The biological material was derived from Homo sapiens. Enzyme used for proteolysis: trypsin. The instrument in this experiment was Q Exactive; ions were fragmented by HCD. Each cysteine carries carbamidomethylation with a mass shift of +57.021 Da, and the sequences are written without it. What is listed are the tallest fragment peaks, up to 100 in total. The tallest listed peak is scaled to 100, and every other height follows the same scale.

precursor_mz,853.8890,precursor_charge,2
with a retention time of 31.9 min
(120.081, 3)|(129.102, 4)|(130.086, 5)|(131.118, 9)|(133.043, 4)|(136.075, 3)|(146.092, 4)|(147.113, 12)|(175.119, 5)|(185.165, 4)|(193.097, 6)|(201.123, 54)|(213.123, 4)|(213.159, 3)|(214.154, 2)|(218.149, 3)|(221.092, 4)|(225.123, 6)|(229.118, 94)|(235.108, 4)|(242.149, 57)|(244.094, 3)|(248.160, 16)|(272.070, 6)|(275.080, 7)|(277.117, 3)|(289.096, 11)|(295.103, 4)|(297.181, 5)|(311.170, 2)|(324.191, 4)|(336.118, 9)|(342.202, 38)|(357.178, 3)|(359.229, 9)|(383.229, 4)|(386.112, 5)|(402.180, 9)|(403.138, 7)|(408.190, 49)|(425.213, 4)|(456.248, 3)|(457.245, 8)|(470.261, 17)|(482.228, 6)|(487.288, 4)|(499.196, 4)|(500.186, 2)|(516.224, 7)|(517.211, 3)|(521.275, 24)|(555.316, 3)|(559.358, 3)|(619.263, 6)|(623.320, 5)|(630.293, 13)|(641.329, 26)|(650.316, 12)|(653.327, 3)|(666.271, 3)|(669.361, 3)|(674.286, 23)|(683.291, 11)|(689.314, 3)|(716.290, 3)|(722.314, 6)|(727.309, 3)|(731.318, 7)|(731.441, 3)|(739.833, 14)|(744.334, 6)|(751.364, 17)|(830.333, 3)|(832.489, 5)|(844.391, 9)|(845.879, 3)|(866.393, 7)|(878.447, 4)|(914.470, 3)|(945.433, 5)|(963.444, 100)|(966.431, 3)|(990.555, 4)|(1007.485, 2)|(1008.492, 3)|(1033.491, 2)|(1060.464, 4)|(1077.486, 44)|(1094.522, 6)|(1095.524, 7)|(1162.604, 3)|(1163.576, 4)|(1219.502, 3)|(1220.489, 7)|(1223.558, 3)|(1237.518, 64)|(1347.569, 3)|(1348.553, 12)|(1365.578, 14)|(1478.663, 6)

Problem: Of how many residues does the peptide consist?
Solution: 14 amino acid residues.

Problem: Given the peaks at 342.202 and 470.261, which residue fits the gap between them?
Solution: Measured gap 128.059 versus residue mass 128.059: a match to glutamine (Q).

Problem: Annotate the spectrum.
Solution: 147.113 y1 | 248.160 y2 | 408.190 y3 | 521.275 y4 | 650.316 y5 | 751.364 y6 | 866.393 y7 | 963.444 y8 | 482.228 y8++ | 1077.486 y9 | 1237.518 y10 | 619.263 y10++ | 1365.578 y11 | 683.291 y11++ | 1478.663 y12 | 739.833 y12++ | 229.118 b2 | 342.202 b3 | 470.261 b4 | 630.293 b5 | 744.334 b6 | 129.102 y1-H2O | 130.086 y1-NH3 | 945.433 y8-H2O | 1060.464 y9-NH3 | 1219.502 y10-H2O | 1220.489 y10-NH3 | 1347.569 y11-H2O | 1348.553 y11-NH3 | 674.286 y11-H2O++ | 731.318 y12-NH3++ | 324.191 b3-H2O | 727.309 b6-NH3 | 201.123 a2 | 214.154 LQ-CO internal | 242.149 LQ internal | 275.080 CN internal | 289.096 QC internal | 402.180 LQC internal | 403.138 QCN internal | 516.224 LQCN internal | 716.290 PDTEIC internal | 133.043 imm. C(cam)

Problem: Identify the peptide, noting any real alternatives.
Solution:
- DILQCNPDTEICTK (prob. 99%)